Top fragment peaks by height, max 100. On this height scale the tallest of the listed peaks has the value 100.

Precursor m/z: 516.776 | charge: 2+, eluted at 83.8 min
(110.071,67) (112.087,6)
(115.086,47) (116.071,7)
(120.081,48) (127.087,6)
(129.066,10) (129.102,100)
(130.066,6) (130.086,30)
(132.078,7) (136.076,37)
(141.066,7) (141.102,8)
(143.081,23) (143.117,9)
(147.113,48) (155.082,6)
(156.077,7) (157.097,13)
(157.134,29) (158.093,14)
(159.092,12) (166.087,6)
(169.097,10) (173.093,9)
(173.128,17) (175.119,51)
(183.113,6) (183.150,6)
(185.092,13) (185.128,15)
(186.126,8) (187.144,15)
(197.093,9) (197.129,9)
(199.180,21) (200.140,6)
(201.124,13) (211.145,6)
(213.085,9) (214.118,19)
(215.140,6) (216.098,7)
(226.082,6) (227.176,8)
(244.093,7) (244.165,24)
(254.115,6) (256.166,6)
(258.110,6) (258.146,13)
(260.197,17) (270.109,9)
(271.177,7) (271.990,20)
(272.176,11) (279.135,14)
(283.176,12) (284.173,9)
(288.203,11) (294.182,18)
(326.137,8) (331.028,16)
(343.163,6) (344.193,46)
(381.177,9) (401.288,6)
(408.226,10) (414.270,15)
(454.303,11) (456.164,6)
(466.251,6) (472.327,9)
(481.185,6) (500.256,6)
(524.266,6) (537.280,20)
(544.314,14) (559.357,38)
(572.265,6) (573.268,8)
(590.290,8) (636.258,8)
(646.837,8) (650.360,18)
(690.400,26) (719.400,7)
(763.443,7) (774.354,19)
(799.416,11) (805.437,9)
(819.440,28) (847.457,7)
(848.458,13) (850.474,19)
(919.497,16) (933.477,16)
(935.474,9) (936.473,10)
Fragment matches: 112.087 = immonium R-NH3 | 158.093 = y1-NH3 | 175.119 = y1 | 186.126 = a2 | 197.093 = b2-NH3 | 214.118 = b2 | 271.177 = y2-NH3 | 288.203 = y2 | 326.137 = b3-NH3 | 343.163 = b3 | 401.288 = y3 | 472.327 = y4 | 559.357 = y5 | 690.400 = y6 | 819.440 = y7 | 933.477 = y8
Candidate: VNEMSAILR
Probability correct: 0.99
Alternative assignments: n/a
Theoretical neutral mass: 1031.5434 Da; Matched intensity: 17%; Cleavages seen: 8 of 8; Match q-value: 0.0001; Protein match: BLOC-1-related complex subunit 5 (Borcs5, Q9D920); Location: 149-157; Order not shown by the fragments: none

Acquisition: The sample was taken from Mus musculus. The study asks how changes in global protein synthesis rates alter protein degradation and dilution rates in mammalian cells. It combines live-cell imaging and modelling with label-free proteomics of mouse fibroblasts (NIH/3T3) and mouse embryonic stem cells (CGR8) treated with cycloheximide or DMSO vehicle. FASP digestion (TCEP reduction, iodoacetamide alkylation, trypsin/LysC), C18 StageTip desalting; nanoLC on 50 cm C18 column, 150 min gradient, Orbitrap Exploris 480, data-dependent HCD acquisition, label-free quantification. Protein digestion was performed with trypsin. The spectra come from Orbitrap Exploris 480, and fragmentation was by HCD.